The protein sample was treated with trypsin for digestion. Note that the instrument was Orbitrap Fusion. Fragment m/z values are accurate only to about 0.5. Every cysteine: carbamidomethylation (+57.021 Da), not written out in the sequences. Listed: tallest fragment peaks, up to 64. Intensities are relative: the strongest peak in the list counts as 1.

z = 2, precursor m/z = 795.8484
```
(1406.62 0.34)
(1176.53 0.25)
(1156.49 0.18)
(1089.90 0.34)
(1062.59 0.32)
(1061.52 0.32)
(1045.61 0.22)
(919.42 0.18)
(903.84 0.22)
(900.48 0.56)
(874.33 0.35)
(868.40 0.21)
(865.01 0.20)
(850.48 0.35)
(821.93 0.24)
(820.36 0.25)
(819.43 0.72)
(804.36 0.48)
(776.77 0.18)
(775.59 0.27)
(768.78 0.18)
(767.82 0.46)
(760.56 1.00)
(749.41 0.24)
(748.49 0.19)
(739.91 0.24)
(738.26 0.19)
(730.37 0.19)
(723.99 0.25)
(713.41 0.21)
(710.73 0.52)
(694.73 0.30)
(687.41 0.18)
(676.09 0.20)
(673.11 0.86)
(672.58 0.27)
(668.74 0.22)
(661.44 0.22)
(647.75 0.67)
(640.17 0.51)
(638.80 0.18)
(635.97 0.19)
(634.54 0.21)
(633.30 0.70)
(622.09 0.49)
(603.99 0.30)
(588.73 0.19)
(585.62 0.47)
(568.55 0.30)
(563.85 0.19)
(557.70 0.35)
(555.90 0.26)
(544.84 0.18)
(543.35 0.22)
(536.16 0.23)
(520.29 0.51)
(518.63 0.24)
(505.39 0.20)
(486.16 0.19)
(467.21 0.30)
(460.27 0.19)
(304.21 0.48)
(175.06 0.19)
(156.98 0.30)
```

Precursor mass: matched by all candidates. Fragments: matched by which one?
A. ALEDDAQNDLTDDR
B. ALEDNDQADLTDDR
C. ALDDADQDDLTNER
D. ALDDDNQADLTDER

D: ALDDDNQADLTDER.

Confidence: 0.99
Peaks accounted for:
175.06  y1
304.21  y2
520.29  y4
588.73  y10^2+
633.30  y5
730.37  y6-H2O
748.49  y6
760.56  y13^2+
819.43  y7
820.36  y7 M+1
1061.52  y9
1176.53  y10
1406.62  y12